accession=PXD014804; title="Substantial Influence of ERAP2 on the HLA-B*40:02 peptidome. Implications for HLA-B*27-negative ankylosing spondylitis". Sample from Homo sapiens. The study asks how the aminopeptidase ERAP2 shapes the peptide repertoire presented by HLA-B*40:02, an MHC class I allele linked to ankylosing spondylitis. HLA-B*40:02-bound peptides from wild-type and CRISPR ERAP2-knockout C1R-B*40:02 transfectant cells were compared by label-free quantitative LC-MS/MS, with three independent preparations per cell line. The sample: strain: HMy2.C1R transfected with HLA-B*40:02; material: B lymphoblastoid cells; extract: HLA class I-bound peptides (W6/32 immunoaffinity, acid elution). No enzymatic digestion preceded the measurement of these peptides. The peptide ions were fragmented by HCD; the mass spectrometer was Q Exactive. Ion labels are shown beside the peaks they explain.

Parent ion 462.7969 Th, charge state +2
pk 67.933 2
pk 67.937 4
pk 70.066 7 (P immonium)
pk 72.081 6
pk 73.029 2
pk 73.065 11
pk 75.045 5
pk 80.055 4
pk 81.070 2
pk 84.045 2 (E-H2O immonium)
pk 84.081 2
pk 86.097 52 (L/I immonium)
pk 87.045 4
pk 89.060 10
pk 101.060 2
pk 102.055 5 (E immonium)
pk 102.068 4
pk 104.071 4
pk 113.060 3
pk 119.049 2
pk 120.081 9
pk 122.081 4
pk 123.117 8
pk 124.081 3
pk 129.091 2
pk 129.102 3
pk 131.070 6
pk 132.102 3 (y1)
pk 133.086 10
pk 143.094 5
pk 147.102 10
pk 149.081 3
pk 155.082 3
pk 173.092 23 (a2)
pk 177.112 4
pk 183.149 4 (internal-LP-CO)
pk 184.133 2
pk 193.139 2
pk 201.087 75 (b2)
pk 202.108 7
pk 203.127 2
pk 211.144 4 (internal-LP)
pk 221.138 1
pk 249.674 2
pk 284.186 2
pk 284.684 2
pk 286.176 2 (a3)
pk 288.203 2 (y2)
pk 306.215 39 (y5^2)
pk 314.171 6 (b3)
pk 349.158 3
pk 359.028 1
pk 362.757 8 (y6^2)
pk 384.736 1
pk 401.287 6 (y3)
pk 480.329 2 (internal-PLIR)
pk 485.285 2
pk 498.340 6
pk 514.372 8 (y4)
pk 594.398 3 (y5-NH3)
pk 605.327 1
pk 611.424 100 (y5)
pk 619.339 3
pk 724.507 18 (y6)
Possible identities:
1. AELPLIRL, secure
Modified residues: none
Formula: C43H77N11O11
Calculated mass: 923.5804 Da
Error: -1.2 ppm
Intensity explained: 68%
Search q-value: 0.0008
Protein match: DISP complex protein LRCH3 (LRCH3, Q96II8)
Protein positions: 216-223
Measured neutral mass: 923.579 Da